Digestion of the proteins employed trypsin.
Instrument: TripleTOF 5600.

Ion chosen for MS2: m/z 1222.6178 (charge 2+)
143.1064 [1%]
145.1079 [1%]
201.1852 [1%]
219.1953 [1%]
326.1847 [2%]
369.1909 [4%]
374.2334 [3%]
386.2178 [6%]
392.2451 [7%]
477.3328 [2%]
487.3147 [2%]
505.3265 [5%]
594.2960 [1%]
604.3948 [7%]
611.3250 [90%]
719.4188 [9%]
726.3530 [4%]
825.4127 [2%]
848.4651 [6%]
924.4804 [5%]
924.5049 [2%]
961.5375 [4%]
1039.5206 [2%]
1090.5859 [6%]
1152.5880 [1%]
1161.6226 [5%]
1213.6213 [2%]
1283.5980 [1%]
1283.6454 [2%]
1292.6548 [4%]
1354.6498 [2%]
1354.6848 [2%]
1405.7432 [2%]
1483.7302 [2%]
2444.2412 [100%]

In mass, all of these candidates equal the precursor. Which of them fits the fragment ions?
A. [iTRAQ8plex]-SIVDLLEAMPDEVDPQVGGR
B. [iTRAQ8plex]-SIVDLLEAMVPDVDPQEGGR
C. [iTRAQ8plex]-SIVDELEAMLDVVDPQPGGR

[iTRAQ8plex]-SIVDELEAMLDVVDPQPGGR, labeled C.

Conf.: almost certain, 99%
Ion assignments:
y4: 386.2178
y6: 611.3250
y7: 726.3530
y8: 825.4127
y9: 924.4804
y10: 1039.5206
y11: 1152.5880
y12: 1283.6454
y13: 1354.6848
y14: 1483.7302
b1: 392.2451
b2: 505.3265
b3: 604.3948
b4: 719.4188
b5: 848.4651
b6: 961.5375
b7: 1090.5859
b8: 1161.6226
b9: 1292.6548
b10: 1405.7432
y4-NH3: 369.1909
y6-NH3: 594.2960
b2-H2O: 487.3147
a2: 477.3328
prec-H2O++: 1213.6213
prec: 2444.2412